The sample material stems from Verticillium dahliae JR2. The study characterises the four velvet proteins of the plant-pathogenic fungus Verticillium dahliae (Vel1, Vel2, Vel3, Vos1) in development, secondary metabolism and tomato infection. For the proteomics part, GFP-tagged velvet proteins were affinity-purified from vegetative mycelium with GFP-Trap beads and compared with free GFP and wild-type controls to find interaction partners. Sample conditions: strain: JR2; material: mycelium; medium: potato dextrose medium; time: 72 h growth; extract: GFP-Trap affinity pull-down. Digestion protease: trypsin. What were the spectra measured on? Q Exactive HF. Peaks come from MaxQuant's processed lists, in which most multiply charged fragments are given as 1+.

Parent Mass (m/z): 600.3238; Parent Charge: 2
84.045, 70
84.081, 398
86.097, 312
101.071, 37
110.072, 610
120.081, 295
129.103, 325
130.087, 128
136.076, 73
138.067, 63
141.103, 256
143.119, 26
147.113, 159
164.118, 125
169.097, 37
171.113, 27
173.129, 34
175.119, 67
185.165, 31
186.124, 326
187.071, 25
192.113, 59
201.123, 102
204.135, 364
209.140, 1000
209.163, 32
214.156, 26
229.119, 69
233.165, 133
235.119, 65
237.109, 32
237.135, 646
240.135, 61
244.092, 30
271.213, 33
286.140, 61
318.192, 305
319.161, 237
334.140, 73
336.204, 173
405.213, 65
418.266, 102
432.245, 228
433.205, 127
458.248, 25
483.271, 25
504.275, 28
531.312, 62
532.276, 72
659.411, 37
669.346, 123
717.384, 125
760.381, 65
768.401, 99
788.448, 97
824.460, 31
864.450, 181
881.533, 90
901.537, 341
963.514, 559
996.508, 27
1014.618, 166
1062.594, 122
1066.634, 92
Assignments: {"y1": 147.113, "y2": 204.135, "y3": 319.161, "y4": 432.245, "y5": 531.312, "y7": 717.384, "y8": 864.450, "y9": 963.514, "y10": 1062.594, "b2": 237.135, "b3": 336.204, "b4": 483.271, "b6": 669.346, "b7": 768.401, "b9": 996.508, "y1-H2O": 129.103, "y1-NH3": 130.087, "y2-H2O": 186.124, "b3-H2O": 318.192, "a2": 209.140, "int(GE)": 187.071, "int(EV-CO)": 201.123, "int(EV)": 229.119, "int(GEV)": 286.140, "int(FGE)": 334.140, "int(VFGE)": 433.205, "imm E-H2O": 84.045, "imm K-NH3": 84.081, "imm L/I": 86.097, "imm H": 110.072, "imm F": 120.081}
Best match: HVVFGEVLN(+0.98)GK
Assignment confidence: 99%
Calculated monoisotopic mass: 1198.6346 Da
Precursor error: -1.3 ppm
Bond coverage: 9 of 10
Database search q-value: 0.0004
Measured neutral mass: 1198.633 Da